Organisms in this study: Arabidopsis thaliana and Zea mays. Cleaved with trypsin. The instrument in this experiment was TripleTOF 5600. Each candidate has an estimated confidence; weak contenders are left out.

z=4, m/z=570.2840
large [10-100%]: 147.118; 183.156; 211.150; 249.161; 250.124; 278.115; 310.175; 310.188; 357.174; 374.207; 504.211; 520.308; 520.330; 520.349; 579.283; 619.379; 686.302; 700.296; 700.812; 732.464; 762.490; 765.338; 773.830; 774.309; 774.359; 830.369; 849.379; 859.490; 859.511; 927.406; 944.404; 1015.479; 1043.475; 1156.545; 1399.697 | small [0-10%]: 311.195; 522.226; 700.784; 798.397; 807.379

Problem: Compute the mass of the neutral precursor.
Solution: Computed: 2277.107 Da. Method: (m/z − 1.00728) × 4.

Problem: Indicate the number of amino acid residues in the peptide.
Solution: Number of residues: 18.

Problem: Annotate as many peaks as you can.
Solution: 147.118 [y1 +K] | 310.175 [y2 +Y] | 520.308 [y4 +PL] | 619.379 [y5 +V] | 310.188 [y5++] | 732.464 [y6 +L] | 278.115 [b2 +NY] | 522.226 [b8++] | 1156.545 [b9 +I] | 700.296 [b11++ +QD] | 773.830 [b12++ +M[Oxidation]] | 830.369 [b13++ +L] | 765.338 [b12-NH3++] | 250.124 [a2] | 357.174 [internal-IQD] | 374.207 [internal-PLY] | 504.211 [internal-IQDM[Oxidation]]

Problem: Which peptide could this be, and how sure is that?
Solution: NYYHDNHVIQDM[Oxidation]LVPLYK 99%

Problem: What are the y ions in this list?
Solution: y1, y2, y4, y5 and y6.

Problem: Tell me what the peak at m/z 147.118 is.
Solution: What appears at m/z 147.118 is y1, namely the last residue (K), charge 1+.